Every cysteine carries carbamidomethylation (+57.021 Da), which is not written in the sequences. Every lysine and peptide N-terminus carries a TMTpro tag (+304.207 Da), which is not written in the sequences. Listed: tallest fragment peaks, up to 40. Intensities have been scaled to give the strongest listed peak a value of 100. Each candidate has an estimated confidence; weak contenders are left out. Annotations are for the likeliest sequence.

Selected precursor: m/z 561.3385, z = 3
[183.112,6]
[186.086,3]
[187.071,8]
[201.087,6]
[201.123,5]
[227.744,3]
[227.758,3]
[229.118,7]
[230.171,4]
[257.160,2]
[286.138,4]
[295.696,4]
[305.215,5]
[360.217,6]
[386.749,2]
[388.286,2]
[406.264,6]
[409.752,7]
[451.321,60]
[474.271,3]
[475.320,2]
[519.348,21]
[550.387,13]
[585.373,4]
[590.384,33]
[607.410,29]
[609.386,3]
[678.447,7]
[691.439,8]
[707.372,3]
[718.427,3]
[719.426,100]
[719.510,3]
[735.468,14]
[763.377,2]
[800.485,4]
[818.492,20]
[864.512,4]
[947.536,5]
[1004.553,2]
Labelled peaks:
y1: 451.321
y2: 550.387
y3: 607.410
y4: 678.447
y5: 735.468
y6: 864.512
b1: 406.264
b2: 519.348
b3: 590.384
b4: 719.426
b5: 818.492
b6: 947.536
b7: 1004.553
y3-NH3++: 295.696
b5-H2O: 800.485
int GAG: 186.086
int EG: 187.071
int AE: 201.087
int EV-CO: 201.123
int EV: 229.118
int VEG: 286.138
whole tag: 305.215
Best hit: TIAEVEGAGVK
Est. probability: 0.99
Not ruled out: n/a
PTMs: only the fixed ones; Calculated monoisotopic mass: 1680.9907 Da; Explained intensity: 84%; Bond coverage: 10 of 10; Measured neutral mass: 1680.994 Da

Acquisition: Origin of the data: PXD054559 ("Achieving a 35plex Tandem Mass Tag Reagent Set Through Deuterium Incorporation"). Sample organism: Homo sapiens. Sample details: material: cells. For digestion, trypsin was used. Method used for fragmentation: HCD.